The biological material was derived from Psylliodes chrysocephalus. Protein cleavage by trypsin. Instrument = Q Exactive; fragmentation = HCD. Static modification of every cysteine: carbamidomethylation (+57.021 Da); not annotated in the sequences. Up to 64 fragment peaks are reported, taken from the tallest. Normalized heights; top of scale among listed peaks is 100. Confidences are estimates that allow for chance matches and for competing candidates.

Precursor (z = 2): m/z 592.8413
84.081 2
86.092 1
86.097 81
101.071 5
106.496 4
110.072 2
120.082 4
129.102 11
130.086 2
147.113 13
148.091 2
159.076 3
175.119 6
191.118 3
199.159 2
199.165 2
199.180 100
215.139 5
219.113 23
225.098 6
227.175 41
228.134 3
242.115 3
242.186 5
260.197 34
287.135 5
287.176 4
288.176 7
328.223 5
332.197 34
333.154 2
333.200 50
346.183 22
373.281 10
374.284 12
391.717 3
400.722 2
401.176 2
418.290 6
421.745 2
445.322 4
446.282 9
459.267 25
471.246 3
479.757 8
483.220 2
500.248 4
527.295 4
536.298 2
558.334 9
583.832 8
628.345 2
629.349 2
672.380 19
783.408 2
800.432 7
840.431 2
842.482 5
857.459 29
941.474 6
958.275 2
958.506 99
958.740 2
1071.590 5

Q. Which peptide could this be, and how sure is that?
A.
  IITGQNVLGNR	high

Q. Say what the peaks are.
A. imm L/I 86.097, imm Q 101.071, internal TG 159.076, y1 175.119, a2 199.180, internal IT 215.139, b2 227.175, internal TGQ 287.135, b3 328.223, y3 346.183, y7^2 400.722, internal TGQN 401.176, y4 459.267, y9-NH3^2 471.246, y9^2 479.757, y10-H2O^2 527.295, y10^2 536.298, y5 558.334, precursor-H2O^2 583.832, y6 672.380, y7-NH3 783.408, y7 800.432, y8-NH3 840.431, y8 857.459, y9-NH3 941.474, y9 958.506, y10 1071.590

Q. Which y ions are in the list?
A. y1, y3, y4, y5, y6, y7, y8, y9 and y10.